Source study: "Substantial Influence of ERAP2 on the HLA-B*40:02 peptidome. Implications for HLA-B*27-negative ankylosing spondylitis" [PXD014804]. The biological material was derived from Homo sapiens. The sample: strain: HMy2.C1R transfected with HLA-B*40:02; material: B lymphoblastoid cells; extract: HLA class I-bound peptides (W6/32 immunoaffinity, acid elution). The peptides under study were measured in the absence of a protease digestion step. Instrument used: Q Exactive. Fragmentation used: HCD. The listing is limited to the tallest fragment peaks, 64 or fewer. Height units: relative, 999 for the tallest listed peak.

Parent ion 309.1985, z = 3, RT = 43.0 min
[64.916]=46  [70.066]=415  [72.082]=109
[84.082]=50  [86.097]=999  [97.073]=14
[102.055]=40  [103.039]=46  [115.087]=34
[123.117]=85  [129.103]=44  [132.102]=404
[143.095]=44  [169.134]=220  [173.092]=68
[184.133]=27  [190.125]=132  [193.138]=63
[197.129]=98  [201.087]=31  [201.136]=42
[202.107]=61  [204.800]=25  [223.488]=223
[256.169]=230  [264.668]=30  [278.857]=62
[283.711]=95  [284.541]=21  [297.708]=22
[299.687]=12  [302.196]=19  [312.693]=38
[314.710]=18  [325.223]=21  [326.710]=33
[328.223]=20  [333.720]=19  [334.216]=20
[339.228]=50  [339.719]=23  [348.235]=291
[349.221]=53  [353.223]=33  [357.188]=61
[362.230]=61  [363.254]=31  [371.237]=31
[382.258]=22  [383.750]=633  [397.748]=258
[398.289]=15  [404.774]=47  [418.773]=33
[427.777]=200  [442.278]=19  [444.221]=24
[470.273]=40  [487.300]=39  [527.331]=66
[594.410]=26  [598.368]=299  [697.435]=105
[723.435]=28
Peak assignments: 70.066 = imm. P; 72.082 = imm. V; 84.082 = imm. K-NH3; 86.097 = imm. L/I; 102.055 = imm. E; 132.102 = y1+; 169.134 = internal PV-CO; 173.092 = a2+; 197.129 = internal PV; 201.087 = b2+; 299.687 = b5++; 325.223 = internal KPV; 328.223 = y3+; 357.188 = b3+; 363.254 = y6++; 397.748 = b7++; 398.289 = internal RIK; 418.773 = y7-H2O++; 427.777 = y7++; 442.278 = a4+; 470.273 = b4+; 527.331 = internal ERIK; 598.368 = b5+
Peptide call: AERIKPVL - confident
Molecular formula: C42H76N12O11; Mass error: -2.1 ppm; Share of listed intensity explained: 54%; Backbone bonds with an ion: 6 of 7; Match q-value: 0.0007; Protein match: Elongation factor 2 (EEF2, P13639); Position in protein: 148-155; Observed mass: 924.574 Da; Residues the ladder does not order: P6-V7